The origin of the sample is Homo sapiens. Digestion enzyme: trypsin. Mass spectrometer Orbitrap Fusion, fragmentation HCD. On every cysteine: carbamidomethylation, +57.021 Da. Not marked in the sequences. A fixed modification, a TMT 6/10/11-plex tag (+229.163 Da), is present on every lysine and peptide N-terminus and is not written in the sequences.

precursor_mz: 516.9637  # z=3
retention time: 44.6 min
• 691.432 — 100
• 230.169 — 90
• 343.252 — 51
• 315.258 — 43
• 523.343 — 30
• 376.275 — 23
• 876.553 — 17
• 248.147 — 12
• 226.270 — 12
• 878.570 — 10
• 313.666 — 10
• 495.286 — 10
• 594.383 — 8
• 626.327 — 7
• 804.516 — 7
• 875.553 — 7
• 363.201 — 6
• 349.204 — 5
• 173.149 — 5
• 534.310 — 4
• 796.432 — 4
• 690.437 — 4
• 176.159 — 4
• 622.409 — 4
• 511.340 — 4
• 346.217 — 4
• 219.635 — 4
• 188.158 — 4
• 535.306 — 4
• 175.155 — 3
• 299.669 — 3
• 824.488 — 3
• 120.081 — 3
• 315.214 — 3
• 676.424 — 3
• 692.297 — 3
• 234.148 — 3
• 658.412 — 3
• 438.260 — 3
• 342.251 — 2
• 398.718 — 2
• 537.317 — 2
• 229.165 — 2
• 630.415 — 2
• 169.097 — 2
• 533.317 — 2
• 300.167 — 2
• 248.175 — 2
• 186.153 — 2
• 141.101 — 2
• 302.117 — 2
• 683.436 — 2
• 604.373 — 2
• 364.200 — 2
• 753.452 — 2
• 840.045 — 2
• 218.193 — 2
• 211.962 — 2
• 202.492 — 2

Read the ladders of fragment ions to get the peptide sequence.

The precursor has m/z 516.9637 and charge 3+, which gives a neutral mass of 1547.869 Da.

The y series is read from the C-terminus and starts from water plus a proton (19.018):
y1 376.275: +357.257 = K(+229.16)
y2 523.343: +147.068 = F
y3 622.409: +99.066 = V
y4 753.452: +131.043 = M
y5 824.488: +71.036 = A
Step from the last y ion to MH+: 724.39 = an open gap

b series from the N-terminal end, starting value H+ (1.007):
b2 438.260: +437.253 = possibly A + H, after taking off the terminal +229.16 (order not shown)
b3 495.286: +57.026 = G
b4 626.327: +131.041 = M
b6 796.432: +170.105 = possibly A + V, or G + L/I (order not shown)

b 626.327 plus y 824.488 differs from the neutral mass plus two protons by 99.07 = V

Sequence with mass gaps: <gap 437.253>GMVAMVFK.

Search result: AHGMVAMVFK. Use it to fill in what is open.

Gap 437.253 -> [+229.1629]-AH (437.259)
Calculated mass 1547.872 Da; observed 1547.869 Da.

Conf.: 0.99
Fragment ions: immonium F (120.081), b2 2+ (219.635), intact tag (230.169), b3 2+ (248.147), b4 2+ (313.666), b5 2+ (363.201), y1 (376.275), b6 2+ (398.718), b2 (438.260), b3 (495.286), y2 (523.343), y3 (622.409), b4 (626.327), y4 (753.452), b6 (796.432), y5 (824.488)